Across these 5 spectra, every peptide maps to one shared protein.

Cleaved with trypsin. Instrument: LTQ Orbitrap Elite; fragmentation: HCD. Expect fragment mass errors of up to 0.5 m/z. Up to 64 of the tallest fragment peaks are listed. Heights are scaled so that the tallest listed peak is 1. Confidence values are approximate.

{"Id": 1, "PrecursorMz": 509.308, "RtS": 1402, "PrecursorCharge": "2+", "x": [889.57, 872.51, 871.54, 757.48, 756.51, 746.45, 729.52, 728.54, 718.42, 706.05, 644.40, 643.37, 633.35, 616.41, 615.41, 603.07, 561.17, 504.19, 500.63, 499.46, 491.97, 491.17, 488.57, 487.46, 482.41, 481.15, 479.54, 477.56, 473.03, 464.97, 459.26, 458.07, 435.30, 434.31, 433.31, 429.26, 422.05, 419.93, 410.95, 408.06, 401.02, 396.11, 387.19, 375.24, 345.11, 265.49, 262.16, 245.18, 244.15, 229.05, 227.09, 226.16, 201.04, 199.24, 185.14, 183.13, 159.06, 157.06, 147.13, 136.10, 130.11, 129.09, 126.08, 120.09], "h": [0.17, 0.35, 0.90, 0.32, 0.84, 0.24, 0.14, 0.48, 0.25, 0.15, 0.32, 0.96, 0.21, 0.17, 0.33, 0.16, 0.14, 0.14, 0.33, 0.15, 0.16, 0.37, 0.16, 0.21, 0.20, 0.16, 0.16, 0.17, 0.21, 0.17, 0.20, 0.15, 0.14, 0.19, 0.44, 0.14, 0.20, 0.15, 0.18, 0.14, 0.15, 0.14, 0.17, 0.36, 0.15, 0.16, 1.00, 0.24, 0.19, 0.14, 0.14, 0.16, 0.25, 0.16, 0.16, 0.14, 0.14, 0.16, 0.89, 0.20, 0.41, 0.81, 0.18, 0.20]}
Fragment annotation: 147.13 y1, 262.16 y2, 375.24 y3, 433.31 b3, 643.37 b5, 756.51 b6, 871.54 b7, 244.15 y2-H2O, 129.09 a1, 500.63 prec-H2O(2+), 136.10 imm Y, 644.40 b5 isotope, 757.48 b6 isotope, 872.51 b7 isotope
Suggested sequence: RIYPIIDK, probability 99%

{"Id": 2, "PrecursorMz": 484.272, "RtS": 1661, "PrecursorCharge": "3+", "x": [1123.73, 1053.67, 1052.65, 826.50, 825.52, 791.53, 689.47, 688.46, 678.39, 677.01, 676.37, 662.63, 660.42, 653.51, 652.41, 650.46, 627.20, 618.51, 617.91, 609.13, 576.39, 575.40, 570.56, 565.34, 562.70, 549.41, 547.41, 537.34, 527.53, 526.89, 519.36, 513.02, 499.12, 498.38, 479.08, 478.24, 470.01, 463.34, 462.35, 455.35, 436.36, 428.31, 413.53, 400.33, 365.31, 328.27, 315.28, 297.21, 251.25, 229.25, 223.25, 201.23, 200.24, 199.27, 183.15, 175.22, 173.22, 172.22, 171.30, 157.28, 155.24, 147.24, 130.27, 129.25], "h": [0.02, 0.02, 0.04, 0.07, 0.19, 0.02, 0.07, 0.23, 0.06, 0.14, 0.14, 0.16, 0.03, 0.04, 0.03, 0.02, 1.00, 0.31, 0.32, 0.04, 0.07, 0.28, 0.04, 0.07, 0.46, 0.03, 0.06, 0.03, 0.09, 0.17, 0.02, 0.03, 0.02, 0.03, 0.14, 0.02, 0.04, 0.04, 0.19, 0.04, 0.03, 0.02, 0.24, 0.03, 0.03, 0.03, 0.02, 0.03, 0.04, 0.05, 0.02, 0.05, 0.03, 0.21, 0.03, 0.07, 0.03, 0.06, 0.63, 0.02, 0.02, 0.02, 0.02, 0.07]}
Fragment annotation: 175.22 y1, 462.35 y4, 575.40 y5, 688.46 y6, 825.52 y7, 413.53 y7(2+), 470.01 y8(2+), 498.38 y9(2+), 1052.65 y10, 526.89 y10(2+), 1123.73 y11, 562.70 y11(2+), 627.20 y12(2+), 676.37 y13(2+), 199.27 b2, 328.27 b3, 617.91 y12-H2O(2+), 171.30 a2, 428.31 a5, 463.34 y4 isotope, 576.39 y5 isotope, 689.47 y6 isotope, 826.50 y7 isotope, 1053.67 y10 isotope
Suggested sequence: VVEAGGLHIIGTER, probability 99%

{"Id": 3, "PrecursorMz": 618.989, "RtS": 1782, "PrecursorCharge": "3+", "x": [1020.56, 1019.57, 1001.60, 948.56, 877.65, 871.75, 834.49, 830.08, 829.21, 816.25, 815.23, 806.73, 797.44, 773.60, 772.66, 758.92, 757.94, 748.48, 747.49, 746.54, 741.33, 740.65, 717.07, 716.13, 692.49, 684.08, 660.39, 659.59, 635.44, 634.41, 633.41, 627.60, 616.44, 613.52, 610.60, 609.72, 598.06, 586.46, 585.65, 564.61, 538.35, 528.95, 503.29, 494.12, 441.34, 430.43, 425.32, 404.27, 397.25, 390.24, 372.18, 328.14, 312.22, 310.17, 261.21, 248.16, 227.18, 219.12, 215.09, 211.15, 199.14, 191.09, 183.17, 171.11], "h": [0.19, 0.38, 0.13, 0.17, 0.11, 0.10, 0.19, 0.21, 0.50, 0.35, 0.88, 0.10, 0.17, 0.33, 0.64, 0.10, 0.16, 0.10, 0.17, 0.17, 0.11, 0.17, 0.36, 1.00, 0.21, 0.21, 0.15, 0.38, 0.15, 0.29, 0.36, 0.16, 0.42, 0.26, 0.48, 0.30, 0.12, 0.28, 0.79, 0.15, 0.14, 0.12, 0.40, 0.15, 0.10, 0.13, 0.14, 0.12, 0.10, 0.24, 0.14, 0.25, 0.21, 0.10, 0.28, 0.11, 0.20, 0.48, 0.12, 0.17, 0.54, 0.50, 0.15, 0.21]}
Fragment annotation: 310.17 y2, 716.13 y13(2+), 772.66 y14(2+), 829.21 y15(2+), 877.65 y16(2+), 585.65 y16(3+), 199.14 b2, 312.22 b3, 425.32 b4, 1001.60 b10, 171.11 a2, 538.35 y4 or b5, 659.59 y12(2+) or b13(2+)
Suggested sequence: TPLIISGM[+15.9949]GDKSTDLYK, probability 99%

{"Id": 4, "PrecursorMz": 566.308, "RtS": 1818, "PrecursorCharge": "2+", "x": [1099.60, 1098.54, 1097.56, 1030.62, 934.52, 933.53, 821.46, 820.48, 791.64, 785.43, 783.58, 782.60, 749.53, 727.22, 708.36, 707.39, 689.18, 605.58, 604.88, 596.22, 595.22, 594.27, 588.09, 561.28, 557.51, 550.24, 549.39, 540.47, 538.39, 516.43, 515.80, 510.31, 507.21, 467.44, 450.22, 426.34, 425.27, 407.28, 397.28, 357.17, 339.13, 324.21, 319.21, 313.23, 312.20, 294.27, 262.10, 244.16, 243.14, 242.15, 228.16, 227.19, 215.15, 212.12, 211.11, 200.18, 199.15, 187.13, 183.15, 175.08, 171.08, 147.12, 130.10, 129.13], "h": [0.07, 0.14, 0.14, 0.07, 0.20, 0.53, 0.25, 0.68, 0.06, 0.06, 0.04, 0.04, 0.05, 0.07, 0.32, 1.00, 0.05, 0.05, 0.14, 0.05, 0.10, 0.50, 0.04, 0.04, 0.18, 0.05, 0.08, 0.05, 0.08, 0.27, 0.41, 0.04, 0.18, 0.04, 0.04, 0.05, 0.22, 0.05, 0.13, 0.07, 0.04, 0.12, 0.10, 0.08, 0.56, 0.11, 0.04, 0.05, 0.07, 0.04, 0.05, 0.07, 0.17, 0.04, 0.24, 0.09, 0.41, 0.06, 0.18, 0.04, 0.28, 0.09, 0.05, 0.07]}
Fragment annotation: 147.12 y1, 262.10 y2, 319.21 y3, 450.22 y4, 507.21 y5, 594.27 y6, 707.39 y7, 820.48 y8, 933.53 y9, 467.44 y9(2+), 1030.62 y10, 515.80 y10(2+), 199.15 b2, 312.20 b3, 425.27 b4, 538.39 b5, 129.13 y1-H2O, 294.27 b3-H2O, 407.28 b4-H2O, 171.08 a2, 397.28 a4, 785.43 a8, 557.51 prec-H2O(2+), 426.34 b4 isotope, 595.22 y6 isotope, 708.36 y7 isotope, 821.46 y8 isotope, 934.52 y9 isotope
Suggested sequence: TPLIISGMGDK, probability 99%

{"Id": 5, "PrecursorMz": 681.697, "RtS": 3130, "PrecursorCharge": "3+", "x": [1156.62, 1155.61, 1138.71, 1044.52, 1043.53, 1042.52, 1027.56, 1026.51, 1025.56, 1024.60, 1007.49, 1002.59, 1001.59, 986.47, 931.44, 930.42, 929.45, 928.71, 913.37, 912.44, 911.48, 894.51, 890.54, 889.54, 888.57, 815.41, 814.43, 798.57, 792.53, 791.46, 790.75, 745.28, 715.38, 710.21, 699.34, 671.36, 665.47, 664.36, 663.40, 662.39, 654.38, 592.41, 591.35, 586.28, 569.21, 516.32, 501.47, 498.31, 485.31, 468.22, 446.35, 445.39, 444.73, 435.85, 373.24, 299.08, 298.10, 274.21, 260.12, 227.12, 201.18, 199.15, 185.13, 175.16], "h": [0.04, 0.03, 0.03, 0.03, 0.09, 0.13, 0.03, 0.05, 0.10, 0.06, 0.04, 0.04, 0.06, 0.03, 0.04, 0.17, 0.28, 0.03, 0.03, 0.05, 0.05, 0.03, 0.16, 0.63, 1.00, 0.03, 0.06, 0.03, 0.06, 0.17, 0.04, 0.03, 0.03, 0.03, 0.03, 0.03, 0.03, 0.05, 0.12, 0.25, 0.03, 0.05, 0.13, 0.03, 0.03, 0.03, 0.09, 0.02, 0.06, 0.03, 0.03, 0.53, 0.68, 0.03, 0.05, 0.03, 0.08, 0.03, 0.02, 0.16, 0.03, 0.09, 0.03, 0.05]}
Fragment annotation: 175.16 y1, 274.21 y2, 373.24 y3, 591.35 y5, 662.39 y6, 791.46 y7, 888.57 y8, 444.73 y8(2+), 1001.59 y9, 501.47 y9(2+), 185.13 b2, 485.31 b5, 586.28 b6, 699.34 b7, 814.43 b8, 929.45 b9, 1042.52 b10, 1155.61 b11, 468.22 b5-NH3, 912.44 b9-NH3, 671.36 a7, 592.41 y5 isotope, 663.40 y6 isotope, 792.53 y7 isotope, 815.41 b8 isotope, 889.54 y8 isotope, 913.37 b9-NH3 isotope, 930.42 b9 isotope, 1002.59 y9 isotope, 1043.53 b10 isotope
Suggested sequence: LANGETLDDILPEAFAVVR, probability 99%

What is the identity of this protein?
Protein translocase subunit SecA (secA, B8I1Y5, Ruminiclostridium cellulolyticum).

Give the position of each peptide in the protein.
RIYPIIDK (20-27), LANGETLDDILPEAFAVVR (54-72), TPLIISGMGDK (221-231), TPLIISGMGDKSTDLYK (221-237), VVEAGGLHIIGTER (574-587).

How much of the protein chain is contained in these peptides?
6% coverage, from 58 of 912 residues.